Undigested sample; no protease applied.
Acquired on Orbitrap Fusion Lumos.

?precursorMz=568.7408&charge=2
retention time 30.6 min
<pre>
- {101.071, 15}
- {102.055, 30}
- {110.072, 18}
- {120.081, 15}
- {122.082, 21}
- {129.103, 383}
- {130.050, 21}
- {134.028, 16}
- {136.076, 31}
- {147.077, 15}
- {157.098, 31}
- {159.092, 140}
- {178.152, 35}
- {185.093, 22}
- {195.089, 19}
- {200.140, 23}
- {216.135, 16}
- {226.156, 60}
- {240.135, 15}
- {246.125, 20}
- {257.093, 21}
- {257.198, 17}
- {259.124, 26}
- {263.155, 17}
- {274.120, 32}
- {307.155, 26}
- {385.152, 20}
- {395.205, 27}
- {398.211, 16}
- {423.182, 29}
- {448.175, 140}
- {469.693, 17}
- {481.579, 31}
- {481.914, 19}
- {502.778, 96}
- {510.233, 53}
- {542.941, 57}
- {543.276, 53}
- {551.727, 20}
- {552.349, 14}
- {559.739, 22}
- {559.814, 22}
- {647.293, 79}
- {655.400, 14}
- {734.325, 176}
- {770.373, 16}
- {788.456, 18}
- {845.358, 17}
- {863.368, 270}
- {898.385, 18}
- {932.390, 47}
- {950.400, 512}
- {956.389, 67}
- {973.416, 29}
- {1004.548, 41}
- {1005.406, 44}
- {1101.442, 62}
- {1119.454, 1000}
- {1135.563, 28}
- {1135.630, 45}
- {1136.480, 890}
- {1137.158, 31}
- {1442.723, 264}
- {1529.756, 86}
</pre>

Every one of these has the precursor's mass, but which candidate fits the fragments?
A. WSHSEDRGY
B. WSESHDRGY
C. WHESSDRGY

Candidate B.

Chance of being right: 99%
What each peak is:
m/z 102.055: imm E
m/z 110.072: imm H
m/z 136.076: imm Y
m/z 159.092: imm W
m/z 246.125: a2
m/z 274.120: b2
m/z 385.152: b3-H2O
m/z 395.205: y3
m/z 423.182: y7-H2O++
m/z 469.693: b8-NH3++
m/z 510.233: y4
m/z 559.739: p-H2O++
m/z 647.293: y5
m/z 734.325: y6
m/z 845.358: y7-H2O
m/z 863.368: y7
m/z 898.385: b7
m/z 932.390: y8-H2O
m/z 950.400: y8
m/z 1136.480: p